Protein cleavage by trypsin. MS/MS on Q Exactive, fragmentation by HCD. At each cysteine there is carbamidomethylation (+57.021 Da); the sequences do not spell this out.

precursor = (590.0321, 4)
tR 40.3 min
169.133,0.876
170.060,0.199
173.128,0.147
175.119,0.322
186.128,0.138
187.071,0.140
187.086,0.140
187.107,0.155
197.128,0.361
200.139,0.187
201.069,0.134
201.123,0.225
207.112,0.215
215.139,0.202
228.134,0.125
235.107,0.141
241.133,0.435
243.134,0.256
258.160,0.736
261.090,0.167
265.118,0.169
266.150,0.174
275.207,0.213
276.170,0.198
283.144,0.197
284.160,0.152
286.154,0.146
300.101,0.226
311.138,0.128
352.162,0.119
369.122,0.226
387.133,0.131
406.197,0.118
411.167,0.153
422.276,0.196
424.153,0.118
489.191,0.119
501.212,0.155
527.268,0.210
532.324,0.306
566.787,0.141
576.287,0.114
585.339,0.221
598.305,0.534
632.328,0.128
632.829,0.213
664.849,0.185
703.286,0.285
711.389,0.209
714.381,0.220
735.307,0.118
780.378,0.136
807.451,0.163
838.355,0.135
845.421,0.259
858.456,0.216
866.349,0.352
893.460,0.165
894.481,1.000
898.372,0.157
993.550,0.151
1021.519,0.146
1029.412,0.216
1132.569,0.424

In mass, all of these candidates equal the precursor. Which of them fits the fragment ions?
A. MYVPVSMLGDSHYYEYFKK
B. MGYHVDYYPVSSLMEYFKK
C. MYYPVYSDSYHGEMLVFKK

B
Matched b and y ions: 4 for A, 12 for B and 2 for C.

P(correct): 0.99
Matched peaks:
m/z 275.207: y2
m/z 422.276: y3
m/z 585.339: y4
m/z 714.381: y5
m/z 845.421: y6
m/z 1132.569: y9
m/z 566.787: y9²⁺
m/z 664.849: y11²⁺
m/z 489.191: b4
m/z 703.286: b6
m/z 866.349: b7
m/z 1029.412: b8
m/z 838.355: a7
Further peaks fit a co-eluting peptide: EGMSVLEYFIASHGAR/3 at m/z 589.62, with y1 175.119, b2 187.071, y5 527.268, y6 598.305, y7 711.389, y8 858.456, y9 1021.519